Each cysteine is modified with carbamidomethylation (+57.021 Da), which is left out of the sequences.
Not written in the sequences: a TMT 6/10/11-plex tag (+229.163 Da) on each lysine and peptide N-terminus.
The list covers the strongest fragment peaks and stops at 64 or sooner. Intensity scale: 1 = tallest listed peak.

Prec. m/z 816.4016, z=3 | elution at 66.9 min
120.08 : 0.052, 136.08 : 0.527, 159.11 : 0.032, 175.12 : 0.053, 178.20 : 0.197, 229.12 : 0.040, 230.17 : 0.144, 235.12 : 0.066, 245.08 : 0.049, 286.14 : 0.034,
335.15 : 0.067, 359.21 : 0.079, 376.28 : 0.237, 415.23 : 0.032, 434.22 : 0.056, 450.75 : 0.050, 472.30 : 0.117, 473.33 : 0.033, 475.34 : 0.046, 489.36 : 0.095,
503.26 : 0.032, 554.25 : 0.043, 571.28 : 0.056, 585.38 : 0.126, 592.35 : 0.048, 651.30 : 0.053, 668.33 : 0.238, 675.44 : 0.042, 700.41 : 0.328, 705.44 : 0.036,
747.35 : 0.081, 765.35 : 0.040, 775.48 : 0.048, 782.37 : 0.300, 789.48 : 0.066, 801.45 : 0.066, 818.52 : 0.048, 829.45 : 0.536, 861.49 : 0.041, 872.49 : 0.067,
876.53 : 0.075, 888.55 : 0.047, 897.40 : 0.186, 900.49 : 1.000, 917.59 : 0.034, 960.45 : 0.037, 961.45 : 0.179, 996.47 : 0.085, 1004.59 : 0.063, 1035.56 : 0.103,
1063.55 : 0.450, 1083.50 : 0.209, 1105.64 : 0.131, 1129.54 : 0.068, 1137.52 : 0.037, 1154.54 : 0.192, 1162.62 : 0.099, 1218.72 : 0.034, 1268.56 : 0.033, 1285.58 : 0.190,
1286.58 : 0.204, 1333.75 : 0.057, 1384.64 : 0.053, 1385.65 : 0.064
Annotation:
175.12	y1
335.15	y2
434.22	y3
571.28	y4
286.14	y4²⁺
668.33	y5
782.37	y6
897.40	y7
996.47	y8
1083.50	y9
1154.54	y10
1285.58	y11
1384.64	y12
359.21	b1
472.30	b2
585.38	b3
700.41	b4
829.45	b5
900.49	b6
1063.55	b7
1162.62	b8
554.25	y4-NH3
651.30	y5-NH3
765.35	y6-NH3
1268.56	y11-NH3
801.45	a5
872.49	a6
1035.56	a7
229.12	int(LD)
235.12	int(PH)
245.08	int(DE)
136.08	imm. Y
230.17	tag ion
1286.58	y11+i
1385.65	y12+i
Matches:
* EILDEAYVMASVDNPHVCR [99%]
Share of listed intensity explained: 75%; Cleavages seen: 18 of 18; Protein match: Epidermal growth factor receptor (Egfr, Q01279); Residues the ladder does not order: none

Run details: Sample source (organism): Mus musculus. Recorded for this sample: run type: fraction series; material: liver; genotype: Hlcs floxed; time: 24 h fasted; tmt mix: eGFP-injected control and iCre-injected Hlcs liver knockout; fraction: 16. Digestion: trypsin. Tandem mass spectra were obtained on Orbitrap Fusion Lumos by means of HCD fragmentation.